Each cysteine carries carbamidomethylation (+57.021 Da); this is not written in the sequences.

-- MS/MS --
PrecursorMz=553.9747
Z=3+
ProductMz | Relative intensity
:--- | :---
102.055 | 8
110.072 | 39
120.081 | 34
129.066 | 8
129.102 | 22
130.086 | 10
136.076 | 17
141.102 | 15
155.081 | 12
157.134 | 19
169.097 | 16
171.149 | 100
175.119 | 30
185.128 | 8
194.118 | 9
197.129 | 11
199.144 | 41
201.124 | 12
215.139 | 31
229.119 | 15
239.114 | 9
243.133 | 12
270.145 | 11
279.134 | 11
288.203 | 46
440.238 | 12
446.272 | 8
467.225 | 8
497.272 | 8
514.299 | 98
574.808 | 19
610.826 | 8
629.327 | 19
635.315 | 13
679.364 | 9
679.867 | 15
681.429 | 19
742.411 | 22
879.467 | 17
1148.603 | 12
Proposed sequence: VVEIAPATHLDPQ(+0.98)LR
Assignment confidence: secure, 98%
Formula: C74H122N20O23
Error: +1.9 ppm
Explained intensity: 77%
Protein match: Pyruvate carboxylase, mitochondrial (Pc, P52873)
Protein positions: 274-288
Species: Rattus norvegicus
Neutral mass: 1658.902 Da
Matched peaks: E immonium at 102.055; H immonium at 110.072; internal AP-CO at 141.102; internal IA-CO at 157.134; internal AP at 169.097; a2 at 171.149; y1 at 175.119; internal IA at 185.128; b2 at 199.144; internal VE-CO at 201.124; internal EI-CO at 215.139; internal VE at 229.119; internal TH at 239.114; internal EI at 243.133; internal PAT at 270.145; y2 at 288.203; y7^2+ at 440.238; internal THLD at 467.225; y4-NH3 at 497.272; y4 at 514.299; y10^2+ at 574.808; y5 at 629.327; internal PATHLD at 635.315; y6 at 742.411; y7 at 879.467; y10 at 1148.603

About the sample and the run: The sample comes from Rattus norvegicus. Experimental condition: method: nanoLC-MS/MS, data-dependent acquisition, label-free. The protease here was trypsin.